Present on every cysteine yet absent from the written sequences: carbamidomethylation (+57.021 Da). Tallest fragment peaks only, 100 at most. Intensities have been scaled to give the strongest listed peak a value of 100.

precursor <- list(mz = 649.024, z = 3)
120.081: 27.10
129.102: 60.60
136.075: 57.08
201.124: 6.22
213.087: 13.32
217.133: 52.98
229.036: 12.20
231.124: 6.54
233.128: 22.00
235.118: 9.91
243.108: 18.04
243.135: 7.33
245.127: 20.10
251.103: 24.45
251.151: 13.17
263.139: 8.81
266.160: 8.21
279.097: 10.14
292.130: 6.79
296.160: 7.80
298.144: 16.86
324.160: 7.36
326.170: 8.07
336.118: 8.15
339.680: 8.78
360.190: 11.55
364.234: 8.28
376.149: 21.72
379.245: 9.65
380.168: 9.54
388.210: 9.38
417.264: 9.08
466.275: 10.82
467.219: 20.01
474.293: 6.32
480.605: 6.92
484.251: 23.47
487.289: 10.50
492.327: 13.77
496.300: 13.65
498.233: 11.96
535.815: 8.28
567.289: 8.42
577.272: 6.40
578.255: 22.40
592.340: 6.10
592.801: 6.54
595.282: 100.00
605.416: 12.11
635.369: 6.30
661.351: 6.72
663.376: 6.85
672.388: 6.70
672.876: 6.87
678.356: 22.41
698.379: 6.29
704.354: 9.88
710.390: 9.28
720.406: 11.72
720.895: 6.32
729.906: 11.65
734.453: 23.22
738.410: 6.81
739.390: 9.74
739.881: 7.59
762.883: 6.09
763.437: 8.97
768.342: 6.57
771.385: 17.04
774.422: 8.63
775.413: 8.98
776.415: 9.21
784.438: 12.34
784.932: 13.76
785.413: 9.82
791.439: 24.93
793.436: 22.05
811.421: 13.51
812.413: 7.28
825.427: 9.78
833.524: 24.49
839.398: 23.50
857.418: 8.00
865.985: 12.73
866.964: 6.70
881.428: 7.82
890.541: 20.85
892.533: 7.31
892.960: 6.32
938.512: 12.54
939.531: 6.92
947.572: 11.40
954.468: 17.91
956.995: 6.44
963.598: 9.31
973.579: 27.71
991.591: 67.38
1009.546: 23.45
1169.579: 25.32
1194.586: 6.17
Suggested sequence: KLHIIEVGTPPTGNQPFP (very high, 99%)
Mods: none; Elemental formula: C90H141N23O25; Theoretical neutral mass: 1944.0469 Da; Share of listed intensity explained: 40%; Cleavages seen: 11 of 17; Organism: Homo sapiens; Residues the ladder does not order: K1-H3, P11-G13, N14-Q15, F17-P18
Interpreted peaks: 263.14 is y2 | 360.19 is y3 | 857.42 is y8 | 954.47 is y9 | 379.25 is b3 | 492.33 is b4 | 605.42 is b5 | 734.45 is b6 | 833.52 is b7 | 417.26 is b7(2+) | 890.54 is b8 | 991.59 is b9 | 496.30 is b9(2+) | 672.39 is b13(2+) | 793.44 is b15(2+) | 245.13 is y2-H2O | 839.40 is y8-H2O | 1194.59 is y12-NH3 | 973.58 is b9-H2O | 487.29 is b9-H2O(2+) | 535.82 is b10-H2O(2+) | 635.37 is b12-NH3(2+) | 663.38 is b13-H2O(2+) | 720.41 is b14-H2O(2+) | 720.90 is b14-NH3(2+) | 784.44 is b15-H2O(2+) | 784.93 is b15-NH3(2+) | 963.60 is a9 | 296.16 is int TPP | 364.23 is int LHI | 498.23 is int PTGNQ | 595.28 is int PPTGNQ | 120.08 is F immonium
Likely co-fragmented peptide: KHSLPDLPYDYGALEPHINAQIM(ox)QLHHS [z=5] - 243.11 is y2 | 266.16 is b2 | 380.17 is y3 | 466.28 is b4 | 678.36 is b6 | 768.34 is y6 | 791.44 is b7 | 881.43 is y7

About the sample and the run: Sample from Homo sapiens. For digestion, Lys-N was used. Fragmentation by HCD; spectra measured on Orbitrap Eclipse.